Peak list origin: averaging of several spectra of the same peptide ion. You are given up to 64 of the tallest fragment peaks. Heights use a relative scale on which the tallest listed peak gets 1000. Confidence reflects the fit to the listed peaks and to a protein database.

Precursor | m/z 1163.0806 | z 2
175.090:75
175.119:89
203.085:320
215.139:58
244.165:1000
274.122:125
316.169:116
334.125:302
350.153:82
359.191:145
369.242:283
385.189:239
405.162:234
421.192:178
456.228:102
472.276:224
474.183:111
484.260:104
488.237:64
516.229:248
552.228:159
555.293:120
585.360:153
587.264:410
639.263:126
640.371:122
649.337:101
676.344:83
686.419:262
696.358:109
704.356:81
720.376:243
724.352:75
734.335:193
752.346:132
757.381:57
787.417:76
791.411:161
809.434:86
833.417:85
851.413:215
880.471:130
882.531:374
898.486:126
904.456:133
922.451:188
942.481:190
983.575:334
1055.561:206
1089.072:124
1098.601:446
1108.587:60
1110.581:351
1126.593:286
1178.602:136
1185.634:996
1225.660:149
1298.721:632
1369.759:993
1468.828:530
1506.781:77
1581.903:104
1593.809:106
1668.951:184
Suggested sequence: MAM[+15.9949]C[+57.0215]FSLVALSDTPVTILDPK (95%)
PTMs: oxidation on M3 and carbamidomethylation on C4
Formula: C102H169N23O32S3
Bond coverage: 14 of 20
Taxon: Escherichia coli
Residues the ladder does not order: M1-A2, M3-F5, P14-T16, P20-K21
Ion assignments:
  175.090 a2
  203.085 b2
  215.139 int. TI
  244.165 y2
  359.191 y3
  472.276 y4
  585.360 y5
  882.531 y8
  983.575 y9
  1098.601 y10
  1185.634 y11
  1298.721 y12
  1369.759 y13
  1468.828 y14
  1581.903 y15
  1668.951 y16

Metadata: Source species: Escherichia coli. The data were collected using HCD fragmentation.